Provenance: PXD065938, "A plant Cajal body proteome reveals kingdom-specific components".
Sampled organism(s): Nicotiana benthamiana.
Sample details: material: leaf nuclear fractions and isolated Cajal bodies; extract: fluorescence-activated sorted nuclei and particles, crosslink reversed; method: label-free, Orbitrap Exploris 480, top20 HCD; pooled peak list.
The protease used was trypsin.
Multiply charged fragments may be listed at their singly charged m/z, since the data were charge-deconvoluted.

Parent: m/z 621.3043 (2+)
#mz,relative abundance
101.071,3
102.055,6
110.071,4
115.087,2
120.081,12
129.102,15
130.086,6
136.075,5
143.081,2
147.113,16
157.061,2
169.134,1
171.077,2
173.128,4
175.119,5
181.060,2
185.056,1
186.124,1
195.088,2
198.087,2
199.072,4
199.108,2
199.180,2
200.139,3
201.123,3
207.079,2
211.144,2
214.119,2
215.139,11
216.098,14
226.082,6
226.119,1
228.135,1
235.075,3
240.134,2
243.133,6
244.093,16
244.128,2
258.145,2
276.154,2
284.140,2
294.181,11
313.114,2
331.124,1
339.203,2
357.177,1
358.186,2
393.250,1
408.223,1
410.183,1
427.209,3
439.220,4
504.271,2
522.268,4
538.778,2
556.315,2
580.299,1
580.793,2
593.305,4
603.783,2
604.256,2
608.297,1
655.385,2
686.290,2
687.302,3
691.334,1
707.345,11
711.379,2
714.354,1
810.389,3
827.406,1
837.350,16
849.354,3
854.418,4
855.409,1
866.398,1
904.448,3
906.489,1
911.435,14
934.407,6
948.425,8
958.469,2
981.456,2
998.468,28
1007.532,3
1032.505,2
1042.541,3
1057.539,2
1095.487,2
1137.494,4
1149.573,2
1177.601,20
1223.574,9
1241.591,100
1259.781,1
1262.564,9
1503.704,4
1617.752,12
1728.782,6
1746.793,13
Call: M(+15.99)STNHVYVFK
How sure: secure, 99%
Chemical formula: C56H84N14O16S; Theoretical neutral mass: 1240.5910 Da; Precursor mass error: +2.4 ppm; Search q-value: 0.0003; Measured neutral mass: 1240.594 Da; Order not fixed by the main ion series: M1-S2, N4-H5
Labelled peaks: 110.071 imm(H), 120.081 imm(F), 129.102 y1-H2O, 130.086 y1-NH3, 136.075 imm(Y), 147.113 y1, 171.077 b2-CH4SO, 207.079 a2, 235.075 b2, 294.181 y2, 393.250 y3, 504.271 y8^2+, 538.778 y9-H2O^2+, 556.315 y4, 655.385 y5, 686.290 b6, 849.354 b7, 906.489 y7, 948.425 b8, 1007.532 y8, 1095.487 b9, 1241.591 precursor